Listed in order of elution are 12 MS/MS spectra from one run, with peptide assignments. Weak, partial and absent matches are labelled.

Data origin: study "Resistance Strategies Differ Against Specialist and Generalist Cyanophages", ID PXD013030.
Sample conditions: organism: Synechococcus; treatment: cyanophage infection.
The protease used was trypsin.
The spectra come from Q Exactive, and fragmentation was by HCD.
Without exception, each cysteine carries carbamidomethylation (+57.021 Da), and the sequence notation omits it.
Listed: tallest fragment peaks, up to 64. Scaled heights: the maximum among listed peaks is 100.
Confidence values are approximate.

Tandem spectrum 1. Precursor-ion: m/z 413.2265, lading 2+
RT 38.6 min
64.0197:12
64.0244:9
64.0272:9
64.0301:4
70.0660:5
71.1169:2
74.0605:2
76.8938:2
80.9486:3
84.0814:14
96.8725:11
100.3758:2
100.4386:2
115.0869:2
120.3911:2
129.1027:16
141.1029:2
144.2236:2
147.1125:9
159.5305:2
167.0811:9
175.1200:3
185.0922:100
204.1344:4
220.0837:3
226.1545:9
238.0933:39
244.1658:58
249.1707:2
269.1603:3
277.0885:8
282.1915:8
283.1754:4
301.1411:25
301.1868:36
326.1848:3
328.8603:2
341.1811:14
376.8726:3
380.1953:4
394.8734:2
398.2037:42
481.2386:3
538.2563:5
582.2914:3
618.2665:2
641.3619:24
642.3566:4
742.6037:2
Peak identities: none
Sequence: no reliable match

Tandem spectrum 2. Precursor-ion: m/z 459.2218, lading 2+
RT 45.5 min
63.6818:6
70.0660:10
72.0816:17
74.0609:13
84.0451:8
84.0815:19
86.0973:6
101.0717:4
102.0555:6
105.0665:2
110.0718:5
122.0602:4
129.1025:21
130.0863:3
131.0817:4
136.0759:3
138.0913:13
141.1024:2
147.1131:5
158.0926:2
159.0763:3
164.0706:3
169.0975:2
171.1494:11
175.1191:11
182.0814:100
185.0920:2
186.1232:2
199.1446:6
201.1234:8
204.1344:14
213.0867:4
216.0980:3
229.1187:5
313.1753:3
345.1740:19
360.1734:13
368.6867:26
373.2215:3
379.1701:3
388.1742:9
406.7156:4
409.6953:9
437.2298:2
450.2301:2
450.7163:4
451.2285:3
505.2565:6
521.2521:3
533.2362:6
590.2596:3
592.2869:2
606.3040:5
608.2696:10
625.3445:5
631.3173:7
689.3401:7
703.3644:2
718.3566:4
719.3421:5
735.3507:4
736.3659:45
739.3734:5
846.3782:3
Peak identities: none
Sequence: unidentified

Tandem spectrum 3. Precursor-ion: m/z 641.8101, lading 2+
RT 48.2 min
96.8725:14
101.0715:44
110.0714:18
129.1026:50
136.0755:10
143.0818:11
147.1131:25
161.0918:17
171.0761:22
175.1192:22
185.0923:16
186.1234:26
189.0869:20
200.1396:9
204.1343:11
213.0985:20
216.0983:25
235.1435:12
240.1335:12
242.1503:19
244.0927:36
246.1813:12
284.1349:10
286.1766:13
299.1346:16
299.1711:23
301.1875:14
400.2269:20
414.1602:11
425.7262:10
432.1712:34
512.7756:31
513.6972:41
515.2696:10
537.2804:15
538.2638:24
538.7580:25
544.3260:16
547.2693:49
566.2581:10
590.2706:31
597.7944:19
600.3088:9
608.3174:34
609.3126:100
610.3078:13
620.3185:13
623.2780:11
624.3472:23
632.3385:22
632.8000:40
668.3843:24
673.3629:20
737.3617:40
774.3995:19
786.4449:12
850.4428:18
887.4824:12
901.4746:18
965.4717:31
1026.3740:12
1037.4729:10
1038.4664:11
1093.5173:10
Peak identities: none
Sequence: unidentified

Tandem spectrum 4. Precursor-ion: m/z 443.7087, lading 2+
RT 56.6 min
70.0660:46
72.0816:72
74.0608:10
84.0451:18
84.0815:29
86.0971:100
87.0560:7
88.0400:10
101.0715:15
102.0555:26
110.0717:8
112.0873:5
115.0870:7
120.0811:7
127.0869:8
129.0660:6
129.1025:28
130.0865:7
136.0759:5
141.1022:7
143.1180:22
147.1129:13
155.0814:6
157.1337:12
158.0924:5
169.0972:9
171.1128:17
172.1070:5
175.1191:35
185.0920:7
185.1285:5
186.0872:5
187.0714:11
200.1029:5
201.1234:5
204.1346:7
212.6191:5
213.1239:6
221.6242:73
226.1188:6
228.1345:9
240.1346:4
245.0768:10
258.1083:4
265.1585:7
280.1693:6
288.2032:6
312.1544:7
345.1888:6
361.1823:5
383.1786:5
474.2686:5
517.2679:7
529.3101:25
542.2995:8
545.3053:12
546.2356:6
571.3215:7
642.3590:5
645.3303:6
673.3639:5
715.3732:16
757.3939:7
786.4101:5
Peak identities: none
Sequence: unidentified

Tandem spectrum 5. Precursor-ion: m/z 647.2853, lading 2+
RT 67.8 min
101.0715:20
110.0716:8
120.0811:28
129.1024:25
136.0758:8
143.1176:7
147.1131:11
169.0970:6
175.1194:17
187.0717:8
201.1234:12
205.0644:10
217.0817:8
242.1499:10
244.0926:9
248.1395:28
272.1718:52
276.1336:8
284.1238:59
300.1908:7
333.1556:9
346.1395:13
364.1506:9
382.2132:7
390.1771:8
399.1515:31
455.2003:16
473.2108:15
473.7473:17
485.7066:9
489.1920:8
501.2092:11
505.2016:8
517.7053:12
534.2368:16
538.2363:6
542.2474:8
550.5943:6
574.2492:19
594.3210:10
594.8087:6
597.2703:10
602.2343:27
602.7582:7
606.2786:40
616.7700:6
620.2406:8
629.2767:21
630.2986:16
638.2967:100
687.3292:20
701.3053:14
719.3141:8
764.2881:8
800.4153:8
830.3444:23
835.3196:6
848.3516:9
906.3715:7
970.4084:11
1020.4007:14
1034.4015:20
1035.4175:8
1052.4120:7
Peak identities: none
Sequence: not identified

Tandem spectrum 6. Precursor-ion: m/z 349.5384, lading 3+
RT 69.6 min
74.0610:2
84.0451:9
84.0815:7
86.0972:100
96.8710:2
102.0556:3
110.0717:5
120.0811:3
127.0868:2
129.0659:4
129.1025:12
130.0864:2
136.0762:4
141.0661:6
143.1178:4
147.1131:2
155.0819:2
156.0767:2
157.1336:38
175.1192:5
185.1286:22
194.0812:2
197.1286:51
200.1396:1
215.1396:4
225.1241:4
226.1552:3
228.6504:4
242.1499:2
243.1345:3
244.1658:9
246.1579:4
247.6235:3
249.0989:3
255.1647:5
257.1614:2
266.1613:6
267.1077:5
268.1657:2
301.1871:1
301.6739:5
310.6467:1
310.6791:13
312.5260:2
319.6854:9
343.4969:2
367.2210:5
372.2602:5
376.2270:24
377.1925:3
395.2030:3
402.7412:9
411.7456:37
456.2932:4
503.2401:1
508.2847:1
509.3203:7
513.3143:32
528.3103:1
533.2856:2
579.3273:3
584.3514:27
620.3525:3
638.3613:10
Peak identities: 147.1131 y1+, 74.0610 y1++, 244.1658 y2+, 372.2602 y3+, 509.3203 y4+, 255.1647 y4++, 638.3613 y5+, 319.6854 y5++, 376.2270 y6++, 411.7456 y7++, 312.5260 y8+++, 225.1241 b2+, 129.1025 y1-H2O+, 130.0864 y1-NH3+, 226.1552 y2-H2O+, 620.3525 y5-H2O+, 310.6791 y5-H2O++, 367.2210 y6-H2O++, 402.7412 y7-H2O++, 84.0451 a1+, 197.1286 a2+, 268.1657 a3+, 157.1336 int. LA-CO, 185.1286 int. LA, 215.1396 int. LE-CO, 243.1345 int. LE, 249.0989 int. EH-H2O, 266.1613 int. HK, 267.1077 int. EH, 377.1925 int. EHK-H2O, 395.2030 int. EHK, 508.2847 int. LEHK, 84.0815 imm K-NH3, 86.0972 imm L/I, 102.0556 imm E, 110.0717 imm H
Sequence: [Gln->pyro-Glu]-QLALEHKPK 0.99

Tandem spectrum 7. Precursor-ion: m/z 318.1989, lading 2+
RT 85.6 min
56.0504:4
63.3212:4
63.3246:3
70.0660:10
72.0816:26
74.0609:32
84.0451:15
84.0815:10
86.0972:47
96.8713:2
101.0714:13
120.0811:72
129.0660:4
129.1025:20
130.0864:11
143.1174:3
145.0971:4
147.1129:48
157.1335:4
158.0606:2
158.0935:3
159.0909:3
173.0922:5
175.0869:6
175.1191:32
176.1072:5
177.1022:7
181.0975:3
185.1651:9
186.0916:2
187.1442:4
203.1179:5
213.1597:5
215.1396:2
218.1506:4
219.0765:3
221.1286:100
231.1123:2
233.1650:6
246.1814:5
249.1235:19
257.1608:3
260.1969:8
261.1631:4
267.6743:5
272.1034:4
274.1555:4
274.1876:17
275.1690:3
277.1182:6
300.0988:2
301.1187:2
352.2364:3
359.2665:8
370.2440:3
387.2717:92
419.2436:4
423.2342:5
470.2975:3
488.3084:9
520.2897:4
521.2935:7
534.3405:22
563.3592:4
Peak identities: none
Sequence: none found

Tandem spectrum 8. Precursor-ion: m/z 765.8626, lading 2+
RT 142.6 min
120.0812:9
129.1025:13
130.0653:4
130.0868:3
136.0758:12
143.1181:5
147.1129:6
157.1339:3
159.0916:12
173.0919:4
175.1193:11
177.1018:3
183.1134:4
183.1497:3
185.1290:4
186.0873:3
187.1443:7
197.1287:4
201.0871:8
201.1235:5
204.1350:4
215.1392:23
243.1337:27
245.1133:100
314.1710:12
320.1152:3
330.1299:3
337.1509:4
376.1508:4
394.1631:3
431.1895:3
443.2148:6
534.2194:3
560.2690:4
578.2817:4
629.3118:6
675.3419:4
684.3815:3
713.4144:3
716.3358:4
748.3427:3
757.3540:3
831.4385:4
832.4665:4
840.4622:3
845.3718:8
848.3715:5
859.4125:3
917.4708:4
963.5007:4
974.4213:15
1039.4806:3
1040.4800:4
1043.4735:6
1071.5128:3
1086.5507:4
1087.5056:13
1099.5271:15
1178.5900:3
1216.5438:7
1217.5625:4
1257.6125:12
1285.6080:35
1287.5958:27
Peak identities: none
Sequence: unassigned
Seems to contain ions of: LEAELEEREWPE, charge 2, m/z 765.36; its peaks: 243.1337 b2+, 245.1133 y2+, 314.1710 b3+, 431.1895 y3+, 443.2148 b4+, 716.3358 y5+, 974.4213 y7+, 1087.5056 y8+, 1099.5271 b9+, 1216.5438 y9+, 1285.6080 b10+

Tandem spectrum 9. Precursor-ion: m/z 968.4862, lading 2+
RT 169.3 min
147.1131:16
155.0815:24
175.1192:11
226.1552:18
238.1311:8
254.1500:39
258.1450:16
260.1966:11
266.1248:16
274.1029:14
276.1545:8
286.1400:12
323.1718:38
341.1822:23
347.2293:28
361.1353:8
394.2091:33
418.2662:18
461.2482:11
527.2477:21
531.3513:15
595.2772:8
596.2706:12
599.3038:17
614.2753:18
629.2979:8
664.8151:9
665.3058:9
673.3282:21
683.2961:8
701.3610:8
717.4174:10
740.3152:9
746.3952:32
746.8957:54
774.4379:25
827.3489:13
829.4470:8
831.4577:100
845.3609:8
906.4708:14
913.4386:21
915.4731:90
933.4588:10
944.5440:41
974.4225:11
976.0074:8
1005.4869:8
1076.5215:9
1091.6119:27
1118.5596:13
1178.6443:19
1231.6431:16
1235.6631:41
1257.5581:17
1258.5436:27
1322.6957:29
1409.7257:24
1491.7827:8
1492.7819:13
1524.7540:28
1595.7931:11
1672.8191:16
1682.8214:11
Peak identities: none
Sequence: unidentified

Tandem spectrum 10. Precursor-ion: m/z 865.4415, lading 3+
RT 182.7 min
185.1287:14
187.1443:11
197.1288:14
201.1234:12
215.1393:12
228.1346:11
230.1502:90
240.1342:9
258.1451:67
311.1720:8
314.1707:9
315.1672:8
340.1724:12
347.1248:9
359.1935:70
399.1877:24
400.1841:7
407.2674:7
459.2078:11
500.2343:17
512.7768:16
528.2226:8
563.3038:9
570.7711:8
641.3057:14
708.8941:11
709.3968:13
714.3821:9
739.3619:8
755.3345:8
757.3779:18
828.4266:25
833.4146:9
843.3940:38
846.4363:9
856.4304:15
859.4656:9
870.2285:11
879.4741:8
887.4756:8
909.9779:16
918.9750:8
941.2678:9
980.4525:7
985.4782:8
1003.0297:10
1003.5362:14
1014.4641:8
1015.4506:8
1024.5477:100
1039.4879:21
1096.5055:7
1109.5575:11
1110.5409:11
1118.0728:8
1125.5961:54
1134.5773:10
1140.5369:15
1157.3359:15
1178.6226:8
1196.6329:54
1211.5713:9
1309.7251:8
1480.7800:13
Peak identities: none
Sequence: unknown

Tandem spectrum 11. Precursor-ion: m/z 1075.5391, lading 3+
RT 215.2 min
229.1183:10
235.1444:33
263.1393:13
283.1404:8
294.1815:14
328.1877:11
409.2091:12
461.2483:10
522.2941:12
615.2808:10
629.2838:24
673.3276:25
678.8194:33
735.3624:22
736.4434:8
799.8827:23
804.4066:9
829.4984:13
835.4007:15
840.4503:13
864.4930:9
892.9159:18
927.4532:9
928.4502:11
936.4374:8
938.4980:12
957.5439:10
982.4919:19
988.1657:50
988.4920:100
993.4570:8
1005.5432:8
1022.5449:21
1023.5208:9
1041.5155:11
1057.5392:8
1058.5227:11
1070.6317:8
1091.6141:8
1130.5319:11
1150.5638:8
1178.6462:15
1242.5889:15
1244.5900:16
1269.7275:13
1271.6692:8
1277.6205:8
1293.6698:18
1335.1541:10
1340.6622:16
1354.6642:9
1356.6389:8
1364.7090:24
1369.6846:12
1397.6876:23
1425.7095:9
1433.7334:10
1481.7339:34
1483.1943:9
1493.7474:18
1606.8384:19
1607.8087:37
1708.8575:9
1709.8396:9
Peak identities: 294.1815 y2+, 409.2091 y3+, 522.2941 y4+, 1091.6141 y9+, 1178.6462 y10+, 1293.6698 y11+, 1364.7090 y12+, 1493.7474 y13+, 1606.8384 y14+, 1340.6622 y27++, 1397.6876 y29++, 1481.7339 y31++, 263.1393 b2+, 235.1444 a2+, 283.1404 int. PAGG
Sequence: YVPAGGPSGGDGGHGGPVVLEADSNLQTLLDFK 0.90

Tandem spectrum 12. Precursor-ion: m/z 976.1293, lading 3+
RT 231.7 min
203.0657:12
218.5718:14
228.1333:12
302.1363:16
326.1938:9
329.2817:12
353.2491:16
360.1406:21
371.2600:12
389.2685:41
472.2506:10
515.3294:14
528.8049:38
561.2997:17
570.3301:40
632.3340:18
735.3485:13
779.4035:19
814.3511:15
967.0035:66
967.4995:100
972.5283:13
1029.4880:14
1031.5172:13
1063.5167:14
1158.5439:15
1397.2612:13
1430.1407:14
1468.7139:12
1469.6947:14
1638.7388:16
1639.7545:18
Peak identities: none
Sequence: not identified